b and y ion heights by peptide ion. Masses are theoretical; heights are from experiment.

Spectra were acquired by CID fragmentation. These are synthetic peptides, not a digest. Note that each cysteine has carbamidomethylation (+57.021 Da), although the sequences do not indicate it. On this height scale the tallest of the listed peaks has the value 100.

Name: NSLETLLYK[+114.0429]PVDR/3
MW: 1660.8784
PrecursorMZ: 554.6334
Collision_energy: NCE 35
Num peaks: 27
175.119 6 y1
202.082 12 b2
243.637 17 y4 2+
290.146 2 y2
315.166 16 b3
364.706 32 y5 2+
389.214 6 y3
444.209 5 b4
446.238 40 y6 2+
486.267 100 y4
502.780 27 y7 2+
545.257 15 b5
559.322 2 y8 2+
588.817 21 b9 2+
609.846 23 y9 2+
637.343 7 b10 2+
658.341 9 b6
674.367 97 y10 2+
686.877 2 b11 2+
728.405 9 y5
730.909 81 y11 2+
744.391 5 b12 2+
771.425 9 b7
774.425 35 y12 2+
891.468 10 y6
934.488 5 b8
1004.552 1 y7

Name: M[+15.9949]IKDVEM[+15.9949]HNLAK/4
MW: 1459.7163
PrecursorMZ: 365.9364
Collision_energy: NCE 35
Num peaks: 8
331.234 17 y3
339.490 67 b8 3+
400.873 100 y10 3+
429.711 83 y7 2+
438.568 50 y11 3+
438.878 17 b11 3+
445.277 33 y4
536.758 17 y9 2+

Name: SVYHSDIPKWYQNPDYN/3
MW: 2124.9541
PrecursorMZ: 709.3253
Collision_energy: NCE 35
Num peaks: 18
296.124 3 y2
508.204 14 y4
514.264 4 b9 2+
607.304 3 b10 2+
622.247 9 y5
662.801 6 y10 2+
688.835 9 b11 2+
689.289 8 b6
750.305 3 y6
752.865 21 b12 2+
802.373 17 b7
809.886 56 b13 2+
858.412 4 b14 2+
913.369 2 y7
915.926 45 b15 2+
970.434 1 y15 2+
997.458 100 b16 2+
1099.448 2 y8

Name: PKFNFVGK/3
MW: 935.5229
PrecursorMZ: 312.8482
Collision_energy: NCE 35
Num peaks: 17
147.113 11 y1
152.105 3 y3 2+
187.115 9 b3 2+
204.134 62 y2
226.155 20 b2
244.137 3 b4 2+
303.203 100 y3
317.671 3 b5 2+
356.195 7 y6 2+
367.205 9 b6 2+
373.223 23 b3
395.716 4 b7 2+
420.242 33 y7 2+
450.271 13 y4
487.266 4 b4
564.314 1 y5
634.335 2 b5

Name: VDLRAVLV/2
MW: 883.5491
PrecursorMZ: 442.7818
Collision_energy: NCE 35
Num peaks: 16
215.103 13 b2
231.170 54 y2
327.700 5 b6 2+
328.187 5 b3
330.239 3 y3
335.734 2 y6 2+
384.242 92 b7 2+
393.248 5 y7 2+
401.276 3 y4
484.288 4 b4
555.325 5 b5
557.377 5 y5
654.393 74 b6
670.461 24 y6
767.477 100 b7
785.488 5 y7

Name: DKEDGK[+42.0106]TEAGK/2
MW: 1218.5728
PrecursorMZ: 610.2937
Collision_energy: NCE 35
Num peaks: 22
204.134 4 y2
244.129 7 b2
275.171 12 y3
338.187 2 y6 2+
373.172 12 b3
404.214 6 y4
473.212 2 b8 2+
488.199 21 b4
488.733 7 y9 2+
505.262 10 y5
537.241 2 b10 2+
545.220 5 b5
552.780 100 y10 2+
675.367 5 y6
715.326 7 b6
732.389 30 y7
816.373 4 b7
847.416 40 y8
945.416 11 b8
976.458 47 y9
1016.453 9 b9
1073.475 5 b10

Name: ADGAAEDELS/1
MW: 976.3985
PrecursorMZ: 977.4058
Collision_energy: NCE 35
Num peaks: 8
463.203 2 y4
515.210 4 b6
592.246 2 y5
630.237 7 b7
663.283 3 y6
759.279 25 b8
791.342 8 y8
872.363 100 b9

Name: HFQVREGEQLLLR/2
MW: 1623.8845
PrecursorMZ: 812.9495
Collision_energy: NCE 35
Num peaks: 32
285.135 28 b2
288.203 9 y2
386.240 3 y6 2+
401.287 9 y3
413.193 22 b3
414.751 12 y7 2+
427.717 3 b7 2+
492.238 6 b8 2+
512.262 19 b4
514.371 19 y4
556.268 34 b9 2+
557.322 9 y9 2+
606.857 12 y10 2+
612.810 66 b10 2+
642.430 100 y5
668.363 28 b5
669.352 72 b11 2+
670.886 9 y11 2+
725.894 38 b12 2+
744.420 22 y12 2+
771.472 16 y6
797.405 38 b6
828.494 59 y7
854.427 59 b7
957.536 47 y8
983.469 91 b8
1111.528 16 b9
1113.637 6 y9
1212.706 3 y10
1224.612 12 b10
1337.696 19 b11
1450.780 62 b12

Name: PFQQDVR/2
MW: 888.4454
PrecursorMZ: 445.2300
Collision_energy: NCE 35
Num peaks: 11
175.119 5 y1
245.128 11 b2
274.187 100 y2
373.187 10 b3
389.214 4 y3
396.704 3 y6 2+
501.246 3 b4
517.273 11 y4
616.273 70 b5
645.331 35 y5
792.400 9 y6

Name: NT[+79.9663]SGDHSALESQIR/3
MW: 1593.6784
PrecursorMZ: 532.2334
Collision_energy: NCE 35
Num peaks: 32
175.119 9 y1
252.150 4 y4 2+
288.203 13 y2
296.064 16 b2
316.672 7 y5 2+
346.605 4 b6 2+
373.214 15 y6 2+
383.096 4 b3
390.121 4 b7 2+
408.732 4 y7 2+
416.262 13 y3
425.640 9 b8 2+
452.248 4 y8 2+
482.182 53 b9 2+
503.294 71 y4
520.778 44 y9 2+
546.703 15 b10 2+
555.145 2 b5
578.291 7 y10 2+
590.219 5 b11 2+
606.802 38 y11 2+
632.336 64 y5
650.318 100 y12 2+
654.249 11 b12 2+
692.204 38 b6
710.791 9 b13 2+
740.825 20 y13 2+
745.420 29 y6
816.457 7 y7
850.273 13 b8
903.489 4 y8
963.357 4 b9